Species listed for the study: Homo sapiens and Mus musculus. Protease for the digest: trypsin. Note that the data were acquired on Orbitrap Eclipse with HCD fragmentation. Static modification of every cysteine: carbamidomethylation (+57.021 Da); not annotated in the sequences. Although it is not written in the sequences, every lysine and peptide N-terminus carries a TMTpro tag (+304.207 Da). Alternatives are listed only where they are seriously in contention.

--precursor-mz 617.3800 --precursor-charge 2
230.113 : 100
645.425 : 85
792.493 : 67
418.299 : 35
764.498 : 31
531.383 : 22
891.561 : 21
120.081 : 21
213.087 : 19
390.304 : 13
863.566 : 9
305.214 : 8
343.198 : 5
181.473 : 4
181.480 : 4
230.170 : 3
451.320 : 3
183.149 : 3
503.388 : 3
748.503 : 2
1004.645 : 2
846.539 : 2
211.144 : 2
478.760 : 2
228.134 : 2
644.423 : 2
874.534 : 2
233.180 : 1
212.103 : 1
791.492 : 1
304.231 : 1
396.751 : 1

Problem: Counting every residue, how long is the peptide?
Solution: 8 residues in total.

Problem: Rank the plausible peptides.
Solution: LLNFVLPN - 99%

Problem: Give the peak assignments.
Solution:
120.081 F immonium
183.149 int(LP-CO)
211.144 int(LP)
212.103 y2-H2O
213.087 y2-NH3
228.134 int(LN)
230.113 y2
305.214 cleaved tag
343.198 y3
390.304 a1
418.299 b1
503.388 a2
531.383 b2
645.425 b3
764.498 a4
792.493 b4
863.566 a5
874.534 b5-NH3
891.561 b5
1004.645 b6

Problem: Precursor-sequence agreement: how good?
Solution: Against the calculated m/z of 617.3800, the error is +0.1 ppm.

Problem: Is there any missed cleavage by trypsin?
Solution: Count: 0.

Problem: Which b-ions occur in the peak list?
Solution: b1, b2, b3, b4, b5 and b6.